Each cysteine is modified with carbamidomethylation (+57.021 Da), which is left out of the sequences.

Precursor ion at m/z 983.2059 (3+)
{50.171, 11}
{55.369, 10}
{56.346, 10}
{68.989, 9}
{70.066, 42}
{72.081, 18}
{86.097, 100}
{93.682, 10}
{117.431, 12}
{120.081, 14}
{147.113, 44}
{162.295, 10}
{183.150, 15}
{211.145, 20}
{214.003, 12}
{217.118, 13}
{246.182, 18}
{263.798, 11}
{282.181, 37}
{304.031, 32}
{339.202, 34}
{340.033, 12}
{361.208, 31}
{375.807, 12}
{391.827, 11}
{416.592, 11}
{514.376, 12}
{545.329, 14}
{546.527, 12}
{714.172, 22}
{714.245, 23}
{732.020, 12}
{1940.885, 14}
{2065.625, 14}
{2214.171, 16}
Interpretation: APITTDLVDAAGLPLAGLTANQALDALDVK
Match confidence: 0.60
Next best: something unlisted (0.40)
Observed mass: 2946.596 Da
Annotation: 70.066 is Imm-P, 72.081 is Imm-V, 86.097 is Imm-L/I, 147.113 is y1, 183.150 is int(PI-CO), 211.145 is int(PI), 246.182 is y2, 282.181 is b3, 339.202 is int(AGLP), 361.208 is y3, 545.329 is y5

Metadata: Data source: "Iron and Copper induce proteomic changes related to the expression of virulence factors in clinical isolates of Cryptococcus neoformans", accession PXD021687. Derived from Cryptococcus neoformans VNI. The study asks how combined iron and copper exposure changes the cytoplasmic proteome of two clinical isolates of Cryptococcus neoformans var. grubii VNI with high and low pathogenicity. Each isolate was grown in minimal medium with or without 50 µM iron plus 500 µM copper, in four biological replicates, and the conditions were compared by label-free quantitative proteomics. Experimental condition: strain: clinical isolate 2807 (VNI); material: cytoplasmic protein extract of yeast cells; medium: minimal medium. Digestion was done with trypsin. Measured on Q Exactive HF.